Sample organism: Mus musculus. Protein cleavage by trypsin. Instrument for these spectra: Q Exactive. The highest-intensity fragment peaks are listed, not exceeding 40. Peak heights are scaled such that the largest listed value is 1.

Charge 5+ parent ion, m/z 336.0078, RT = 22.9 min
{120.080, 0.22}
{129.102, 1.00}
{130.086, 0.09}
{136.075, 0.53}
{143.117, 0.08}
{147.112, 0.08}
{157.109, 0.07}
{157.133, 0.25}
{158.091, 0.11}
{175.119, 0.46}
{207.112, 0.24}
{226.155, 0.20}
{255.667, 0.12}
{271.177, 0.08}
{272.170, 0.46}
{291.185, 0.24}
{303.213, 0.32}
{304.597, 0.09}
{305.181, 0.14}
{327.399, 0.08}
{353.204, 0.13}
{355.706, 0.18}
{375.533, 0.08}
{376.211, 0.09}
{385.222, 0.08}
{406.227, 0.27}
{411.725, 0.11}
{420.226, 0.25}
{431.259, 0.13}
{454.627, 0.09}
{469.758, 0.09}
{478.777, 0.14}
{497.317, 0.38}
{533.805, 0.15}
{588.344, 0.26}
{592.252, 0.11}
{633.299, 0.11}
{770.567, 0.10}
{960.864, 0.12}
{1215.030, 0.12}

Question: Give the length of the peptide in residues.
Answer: It has 15 residues.

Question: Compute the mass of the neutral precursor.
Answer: The value is 1675.003 Da, the product of (m/z − 1.00728) and 5.

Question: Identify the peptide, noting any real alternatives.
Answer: RGRPAATEVKIPKPR
Conf.: confident

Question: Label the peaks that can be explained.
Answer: 175.119 y1, 272.170 y2, 497.317 y4, 420.226 b8++, 355.706 b7++, 533.805 b10++, 305.181 b6++, 353.204 b3-NH3, 158.091 y1-NH3, 469.758 b9++, 157.109 y1-H2O

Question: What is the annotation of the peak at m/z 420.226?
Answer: m/z: 420.226 | Ion: b8++ | Description: the first 8 residues (RGRPAATE), charge 2+

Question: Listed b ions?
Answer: b6, b7, b8, b9 and b10.

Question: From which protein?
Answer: PC4 and SFRS1-interacting protein (Psip1, Q99JF8), residues 179 to 193.